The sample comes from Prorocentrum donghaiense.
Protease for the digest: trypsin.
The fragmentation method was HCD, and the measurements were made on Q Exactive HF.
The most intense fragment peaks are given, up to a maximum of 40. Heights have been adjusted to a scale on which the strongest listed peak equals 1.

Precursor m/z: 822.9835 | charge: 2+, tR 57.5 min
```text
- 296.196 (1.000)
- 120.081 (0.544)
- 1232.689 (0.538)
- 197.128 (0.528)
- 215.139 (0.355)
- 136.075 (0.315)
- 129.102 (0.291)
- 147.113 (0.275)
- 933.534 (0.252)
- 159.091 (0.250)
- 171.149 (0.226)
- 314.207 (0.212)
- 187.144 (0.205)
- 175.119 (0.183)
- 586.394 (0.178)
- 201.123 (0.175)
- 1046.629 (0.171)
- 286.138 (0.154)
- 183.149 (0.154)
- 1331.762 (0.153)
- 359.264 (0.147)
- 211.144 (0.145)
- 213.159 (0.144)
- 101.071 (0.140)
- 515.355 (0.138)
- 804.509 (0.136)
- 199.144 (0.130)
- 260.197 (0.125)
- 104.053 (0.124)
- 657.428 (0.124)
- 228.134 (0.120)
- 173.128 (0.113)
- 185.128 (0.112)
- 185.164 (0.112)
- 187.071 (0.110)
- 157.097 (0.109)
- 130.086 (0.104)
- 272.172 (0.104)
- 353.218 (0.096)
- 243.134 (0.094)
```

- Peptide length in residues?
  16 residues in total.

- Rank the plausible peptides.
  {"LTVVGEIEFAAGVVLK": "almost certain"}

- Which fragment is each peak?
  Imm-F at 120.081, y1-H2O at 129.102, y1-NH3 at 130.086, y1 at 147.113, VG internal at 157.097, VV-CO internal at 171.149, TV-CO internal at 173.128, VL-CO internal at 185.164, GE internal at 187.071, a2 at 187.144, b2-H2O at 197.128, VV internal at 199.144, TV internal at 201.123, VL internal at 213.159, b2 at 215.139, AGV internal at 228.134, EI internal at 243.134, y2 at 260.197, VGE internal at 286.138, b3-H2O at 296.196, b3 at 314.207, y3 at 359.264, y5 at 515.355, y6 at 586.394, y7 at 657.428, y9 at 933.534, y10 at 1046.629, y12 at 1232.689, y13 at 1331.762